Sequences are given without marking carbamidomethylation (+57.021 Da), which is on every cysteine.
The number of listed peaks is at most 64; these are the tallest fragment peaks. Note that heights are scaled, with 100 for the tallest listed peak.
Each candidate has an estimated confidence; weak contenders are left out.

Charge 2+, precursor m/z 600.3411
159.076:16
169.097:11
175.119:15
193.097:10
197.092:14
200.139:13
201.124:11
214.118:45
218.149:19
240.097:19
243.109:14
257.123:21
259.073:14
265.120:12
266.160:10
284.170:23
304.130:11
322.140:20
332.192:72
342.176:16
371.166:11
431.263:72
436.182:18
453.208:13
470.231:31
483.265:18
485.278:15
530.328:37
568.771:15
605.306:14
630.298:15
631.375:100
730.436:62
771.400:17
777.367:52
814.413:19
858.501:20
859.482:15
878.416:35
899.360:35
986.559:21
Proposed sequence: VNQQVTVVNAK (prob. 0.99)
Mods: none
Molecular formula: C51H90N16O17
Monoisotopic mass: 1198.6670 Da
Precursor error: +0.6 ppm
Intensity explained: 52%
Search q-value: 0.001
Observed mass: 1198.668 Da
Stretches of unproven order: V1-N2, A10-K11
Assignments:
197.092	b2-NH3
200.139	y2-H2O
201.124	y2-NH3
214.118	b2
218.149	y2
243.109	internal NQ
257.123	internal QQ
332.192	y3
342.176	b3
371.166	internal NQQ
431.263	y4
453.208	b4-NH3
470.231	b4
530.328	y5
631.375	y6
858.501	y8
986.559	y9

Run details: Proteins were digested with trypsin. Instrument = Q Exactive.